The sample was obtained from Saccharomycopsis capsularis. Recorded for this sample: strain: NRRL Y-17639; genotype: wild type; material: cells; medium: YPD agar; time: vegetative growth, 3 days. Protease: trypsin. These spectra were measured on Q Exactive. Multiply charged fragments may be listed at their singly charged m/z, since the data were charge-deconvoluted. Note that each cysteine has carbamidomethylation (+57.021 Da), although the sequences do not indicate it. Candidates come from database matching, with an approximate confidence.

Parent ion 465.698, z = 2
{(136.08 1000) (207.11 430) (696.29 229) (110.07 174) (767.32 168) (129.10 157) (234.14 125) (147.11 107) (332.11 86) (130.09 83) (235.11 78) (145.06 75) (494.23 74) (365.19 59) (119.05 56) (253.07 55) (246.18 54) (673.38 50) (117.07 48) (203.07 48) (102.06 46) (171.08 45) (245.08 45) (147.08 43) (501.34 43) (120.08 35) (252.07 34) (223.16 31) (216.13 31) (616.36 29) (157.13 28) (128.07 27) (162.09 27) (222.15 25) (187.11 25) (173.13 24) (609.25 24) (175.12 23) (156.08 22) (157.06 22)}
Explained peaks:
147.11	y1 +K
234.14	y2 +S
365.19	y3 +M
494.23	y4 +E
609.25	y5 +D
696.29	y6 +S
767.32	y7 +A
235.11	b2 +YA
129.10	y1-18
130.09	y1-17
216.13	y2-18
207.11	a2
203.07	int(SD)
245.08	int(DE)
332.11	int(SDE)
102.06	imm. E
136.08	imm. Y
Suggested sequence: YASDEMSK (high, 99%)
Modifications: none
Monoisotopic mass: 929.3800 Da
Share of listed intensity explained: 74%
Bond coverage: 7 of 7
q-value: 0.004
Protein: Adenylosuccinate lyase (DASC09_011580, A0AAV5QGE6)